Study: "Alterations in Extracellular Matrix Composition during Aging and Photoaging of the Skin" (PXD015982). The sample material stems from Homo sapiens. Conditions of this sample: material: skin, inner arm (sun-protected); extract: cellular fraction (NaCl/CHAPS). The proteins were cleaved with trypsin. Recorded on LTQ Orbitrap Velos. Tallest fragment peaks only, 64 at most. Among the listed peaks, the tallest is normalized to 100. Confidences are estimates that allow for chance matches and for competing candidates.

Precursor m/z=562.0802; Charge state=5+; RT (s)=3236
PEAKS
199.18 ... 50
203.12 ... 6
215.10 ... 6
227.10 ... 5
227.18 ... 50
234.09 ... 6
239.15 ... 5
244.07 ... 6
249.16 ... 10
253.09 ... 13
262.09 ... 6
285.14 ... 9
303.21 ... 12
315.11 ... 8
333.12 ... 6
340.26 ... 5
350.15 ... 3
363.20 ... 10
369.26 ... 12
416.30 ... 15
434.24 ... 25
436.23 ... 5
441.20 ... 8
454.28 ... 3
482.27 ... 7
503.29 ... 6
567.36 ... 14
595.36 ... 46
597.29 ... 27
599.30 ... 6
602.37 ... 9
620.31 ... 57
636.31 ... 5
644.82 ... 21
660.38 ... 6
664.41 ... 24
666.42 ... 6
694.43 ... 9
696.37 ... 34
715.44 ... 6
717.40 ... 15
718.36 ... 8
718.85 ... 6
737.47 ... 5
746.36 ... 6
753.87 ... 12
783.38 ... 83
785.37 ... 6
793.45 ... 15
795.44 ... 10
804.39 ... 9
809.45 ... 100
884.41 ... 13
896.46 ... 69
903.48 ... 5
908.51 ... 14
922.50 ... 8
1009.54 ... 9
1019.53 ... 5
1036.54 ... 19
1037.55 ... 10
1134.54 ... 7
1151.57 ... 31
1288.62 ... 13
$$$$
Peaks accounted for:
664.41,y(5)
793.45,y(6)
922.50,y(7)
1036.54,y(8)
1151.57,y(9)
1288.62,y(10)
644.82,y(10)++
718.36,y(11)++
753.87,y(12)++
804.39,y(13)++
884.41,y(14)++
369.26,b(3)
595.36,b(5)
694.43,b(6)
809.45,b(7)
908.51,b(8)
1019.53,y(8)-NH3
1134.54,y(9)-NH3
636.31,y(10)-NH3++
567.36,a(5)
441.20,internal PEVD
482.27,internal VRPE
Possible sequences:
1. LVRPEVDVMC[+57.0215]TAFHDNEET[+27.9949]FLKK | 50%
2. LVRPEVDVMC[+57.0215]TAFHDNEETFLK[+27.9949]K | 40%
These differ only in where the modification sits.
Protein match: Albumin (ALB, P02768) | Position in protein: 139-161 | Neutral mass: 2805.365 Da